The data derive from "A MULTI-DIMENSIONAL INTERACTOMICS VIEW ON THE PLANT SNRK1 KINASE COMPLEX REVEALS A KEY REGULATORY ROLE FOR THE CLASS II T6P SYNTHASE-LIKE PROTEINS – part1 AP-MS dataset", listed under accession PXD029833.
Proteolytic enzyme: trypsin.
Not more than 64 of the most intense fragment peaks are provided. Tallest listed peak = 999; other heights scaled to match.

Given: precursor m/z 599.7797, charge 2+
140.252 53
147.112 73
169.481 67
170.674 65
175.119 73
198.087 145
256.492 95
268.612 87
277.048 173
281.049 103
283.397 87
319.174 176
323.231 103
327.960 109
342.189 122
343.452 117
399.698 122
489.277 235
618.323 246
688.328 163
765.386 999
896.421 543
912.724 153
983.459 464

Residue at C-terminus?
Arginine (R)

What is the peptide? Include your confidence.
GSASMFEGIGSR, 0.99

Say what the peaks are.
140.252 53 ?
147.112 73 ?
169.481 67 ?
170.674 65 ?
175.119 73 y1+
198.087 145 b3-H2O+
256.492 95 ?
268.612 87 ?
277.048 173 ?
281.049 103 ?
283.397 87 ?
319.174 176 y3+
323.231 103 ?
327.960 109 ?
342.189 122 ?
343.452 117 ?
399.698 122 ?
489.277 235 y5+
618.323 246 y6+
688.328 163 ?
765.386 999 y7+
896.421 543 y8+
912.724 153 ?
983.459 464 y9+

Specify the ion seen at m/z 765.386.
mz=765.386; ion=y7+; description=the last 7 residues (FEGIGSR), charge 1+

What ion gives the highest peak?
m/z 765.386 is assigned as y7+, that is, the last 7 residues (FEGIGSR), charge 1+.